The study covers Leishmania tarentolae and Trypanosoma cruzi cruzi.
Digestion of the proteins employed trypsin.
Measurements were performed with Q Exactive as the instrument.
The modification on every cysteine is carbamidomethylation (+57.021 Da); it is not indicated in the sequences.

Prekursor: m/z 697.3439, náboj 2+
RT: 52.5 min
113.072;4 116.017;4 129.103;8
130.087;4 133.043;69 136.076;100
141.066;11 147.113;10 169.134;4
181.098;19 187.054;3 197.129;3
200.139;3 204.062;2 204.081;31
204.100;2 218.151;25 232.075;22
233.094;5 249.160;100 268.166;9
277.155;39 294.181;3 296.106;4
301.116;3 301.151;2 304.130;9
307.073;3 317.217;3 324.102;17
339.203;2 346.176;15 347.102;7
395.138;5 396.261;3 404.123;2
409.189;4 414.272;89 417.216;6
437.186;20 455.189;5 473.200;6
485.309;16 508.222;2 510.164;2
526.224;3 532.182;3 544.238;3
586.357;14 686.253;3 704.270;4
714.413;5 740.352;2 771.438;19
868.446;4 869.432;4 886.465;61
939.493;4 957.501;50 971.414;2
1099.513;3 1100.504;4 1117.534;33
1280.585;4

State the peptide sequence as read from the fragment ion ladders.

Precursor m/z 697.3439, charge 2+, neutral mass 1392.673 Da.

We read the y series from the C-terminus, starting from water plus a proton (19.018):
y1 147.113: +128.095 = K
y2 218.151: +71.038 = A
y3 317.217: +99.066 = V
y4 414.272: +97.055 = P
y5 485.309: +71.037 = A
y6 586.357: +101.048 = T
y7 714.413: +128.056 = Q
y8 771.438: +57.025 = G
y9 886.465: +115.027 = a gap consistent with D
y10 957.501: +71.036 = A
y11 1117.534: +160.033 = C(+57.02)
y12 1280.585: +163.051 = Y
From: last y ion; to: whole peptide (MH+); difference: 113.10 = L/I

Series: b; read from: N-terminus; start: a proton (1.007):
b2 277.155: +276.148 = perhaps L/I + Y (order unknown)
b3 437.186: +160.031 = C(+57.02)
b4 508.222: +71.036 = A

These steps get as far as LYCA[gap 115.027]GQTAPVAK, leaving the gaps open. I and L are not distinguished.

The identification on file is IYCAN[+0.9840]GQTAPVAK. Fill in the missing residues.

- N[+0.9840]: calculated 115.027, observed 115.027
Whole peptide: calculated 1392.671 Da, measured 1392.673.

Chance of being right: 99%
Peak identities: y1-H2O = 129.103, y1-NH3 = 130.087, imm(C(cam)) = 133.043, imm(Y) = 136.076, y1 = 147.113, PV-CO internal = 169.134, PV internal = 197.129, y2-H2O = 200.139, CA-CO internal = 204.081, y2 = 218.151, CA internal = 232.075, a2 = 249.160, APV internal = 268.166, b2 = 277.155, YC-CO internal = 296.106, N[+0.9840]GQ internal = 301.116, QTA internal = 301.151, y3 = 317.217, YC internal = 324.102, APVA internal = 339.203, CAN[+0.9840] internal = 347.102, YCA internal = 395.138, y4-H2O = 396.261, CAN[+0.9840]G internal = 404.123, a3 = 409.189, y4 = 414.272, b3 = 437.186, y5 = 485.309, b4 = 508.222, YCAN[+0.9840] internal = 510.164, y6 = 586.357, y7 = 714.413, y8 = 771.438, y9-H2O = 868.446, y9-NH3 = 869.432, y9 = 886.465, y10-H2O = 939.493, y10 = 957.501, y11-H2O = 1099.513, y11-NH3 = 1100.504, y11 = 1117.534, y12 = 1280.585